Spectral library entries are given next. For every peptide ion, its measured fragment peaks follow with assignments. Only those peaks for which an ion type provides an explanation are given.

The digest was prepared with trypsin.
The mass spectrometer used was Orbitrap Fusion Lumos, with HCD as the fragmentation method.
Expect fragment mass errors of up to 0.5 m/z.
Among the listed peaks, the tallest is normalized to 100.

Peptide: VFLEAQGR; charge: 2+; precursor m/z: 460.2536
175.16	5	y1
215.23	4	y2-NH3
219.20	40	a2
232.22	3	y2
247.11	24	b2
337.36	2	y6++
431.34	27	y4
432.28	6	y4 13C
560.33	50	y5
561.30	15	y5 13C
656.42	3	y6-NH3
673.43	100	y6
674.37	40	y6 13C
688.33	2	b6
717.44	5	a7
820.53	23	y7
821.49	12	y7 13C
Confidence: near certain

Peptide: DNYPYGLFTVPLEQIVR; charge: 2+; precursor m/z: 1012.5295
230.12	25	b2
473.25	10	b4-NH3
816.64	10	y14++
854.57	100	y7
855.58	48	y7 13C
953.60	36	y8
954.55	20	y8 13C
1054.65	65	y9
1055.64	20	y9 13C
1201.74	53	y10
1202.77	28	y10 13C
1314.80	14	y11
1315.77	12	y11 13C
1371.88	32	y12
1372.88	19	y12 13C
1534.99	11	y13
1632.02	32	y14
1633.03	28	y14 13C
Confidence: near certain